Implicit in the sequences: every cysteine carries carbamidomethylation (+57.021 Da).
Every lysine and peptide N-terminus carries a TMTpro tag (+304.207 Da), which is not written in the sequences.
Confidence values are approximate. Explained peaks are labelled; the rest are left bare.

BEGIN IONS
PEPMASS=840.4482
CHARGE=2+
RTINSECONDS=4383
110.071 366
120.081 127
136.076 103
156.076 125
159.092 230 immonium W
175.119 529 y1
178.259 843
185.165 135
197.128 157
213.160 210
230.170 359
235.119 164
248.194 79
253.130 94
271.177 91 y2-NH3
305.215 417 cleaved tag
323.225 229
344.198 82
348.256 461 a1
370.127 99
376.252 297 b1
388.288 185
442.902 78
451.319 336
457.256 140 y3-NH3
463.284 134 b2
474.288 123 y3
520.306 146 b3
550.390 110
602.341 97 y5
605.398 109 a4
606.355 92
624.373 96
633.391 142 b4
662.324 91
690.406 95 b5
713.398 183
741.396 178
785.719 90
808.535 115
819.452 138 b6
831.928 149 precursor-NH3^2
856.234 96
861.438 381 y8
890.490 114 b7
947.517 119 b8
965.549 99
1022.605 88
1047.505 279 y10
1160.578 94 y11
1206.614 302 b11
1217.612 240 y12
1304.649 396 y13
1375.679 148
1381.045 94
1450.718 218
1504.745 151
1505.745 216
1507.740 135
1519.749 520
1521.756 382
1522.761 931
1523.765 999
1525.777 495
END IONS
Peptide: ASGLGEAGMGAWLR (99%)
Modifications: only the fixed ones
Molecular formula: C67[13C]7H119N19[15N]2O21S
Precursor error: +2.0 ppm
Cleavages seen: 11 of 13
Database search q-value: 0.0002
Measured neutral mass: 1678.882 Da

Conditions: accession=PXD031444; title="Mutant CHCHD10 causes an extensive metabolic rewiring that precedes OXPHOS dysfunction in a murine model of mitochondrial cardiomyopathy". The specimen is from Mus musculus. The sample: material: heart. The digesting enzyme was trypsin. Note that the data were acquired on Orbitrap Fusion Lumos with HCD fragmentation.